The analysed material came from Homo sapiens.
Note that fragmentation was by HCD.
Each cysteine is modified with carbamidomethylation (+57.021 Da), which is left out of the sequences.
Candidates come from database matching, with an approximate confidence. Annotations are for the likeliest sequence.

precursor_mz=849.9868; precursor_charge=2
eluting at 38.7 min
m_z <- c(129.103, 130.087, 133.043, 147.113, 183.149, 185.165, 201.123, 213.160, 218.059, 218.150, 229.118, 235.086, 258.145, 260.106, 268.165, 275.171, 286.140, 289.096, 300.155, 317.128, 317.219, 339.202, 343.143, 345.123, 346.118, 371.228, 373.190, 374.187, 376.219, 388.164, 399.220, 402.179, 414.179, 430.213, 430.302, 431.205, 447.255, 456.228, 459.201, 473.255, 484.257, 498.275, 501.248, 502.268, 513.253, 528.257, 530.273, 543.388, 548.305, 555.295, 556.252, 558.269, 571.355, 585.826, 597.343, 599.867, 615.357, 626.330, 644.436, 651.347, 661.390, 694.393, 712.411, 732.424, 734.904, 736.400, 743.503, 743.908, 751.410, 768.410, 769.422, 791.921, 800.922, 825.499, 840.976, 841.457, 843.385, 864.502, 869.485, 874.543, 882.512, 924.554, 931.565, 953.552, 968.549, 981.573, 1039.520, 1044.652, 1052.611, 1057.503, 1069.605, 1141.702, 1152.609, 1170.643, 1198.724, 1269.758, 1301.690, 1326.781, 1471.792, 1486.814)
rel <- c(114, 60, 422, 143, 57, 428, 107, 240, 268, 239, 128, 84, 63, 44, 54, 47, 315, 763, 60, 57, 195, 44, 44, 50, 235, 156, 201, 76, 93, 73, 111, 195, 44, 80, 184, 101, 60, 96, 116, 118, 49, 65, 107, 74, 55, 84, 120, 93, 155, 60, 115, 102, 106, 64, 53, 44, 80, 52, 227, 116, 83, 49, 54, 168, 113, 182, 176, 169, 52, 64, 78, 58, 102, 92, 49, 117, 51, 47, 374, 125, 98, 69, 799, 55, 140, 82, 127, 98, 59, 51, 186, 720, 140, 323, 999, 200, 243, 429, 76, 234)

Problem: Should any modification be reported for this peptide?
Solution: No.

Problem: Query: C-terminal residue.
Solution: Lysine, i.e. K.

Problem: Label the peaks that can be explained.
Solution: 147.113 (y1 +K), 218.150 (y2 +A), 317.219 (y3 +V), 430.302 (y4 +L), 543.388 (y5 +L), 644.436 (y6 +T), 743.503 (y7 +V), 874.543 (y8 +M), 931.565 (y9 +G), 1044.652 (y10 +I), 1141.702 (y11 +P), 571.355 (y11++), 1198.724 (y12 +G), 599.867 (y12++), 1269.758 (y13 +A), 1326.781 (y14 +G), 1486.814 (y15 +C), 743.908 (y15++), 213.160 (b2 +LV), 373.190 (b3 +C), 430.213 (b4 +G), 501.248 (b5 +A), 558.269 (b6 +G), 768.410 (b8 +PI), 129.103 (y1-H2O), 130.087 (y1-NH3), 201.123 (y2-NH3), 734.904 (y15-H2O++), 185.165 (a2), 473.255 (a5), 530.273 (a6), 840.976 (precursor-H2O++), 218.059 (int CG), 260.106 (int VC), 268.165 (int GPI), 289.096 (int CGA), 317.128 (int VCG), 339.202 (int AGPI), 346.118 (int CGAG), 388.164 (int VCGA), 498.275 (int PIGMV), 133.043 (imm. C(cam))

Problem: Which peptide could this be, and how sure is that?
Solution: LVCGAGPIGMVTLLVAK
Confidence: 0.99
Next best: -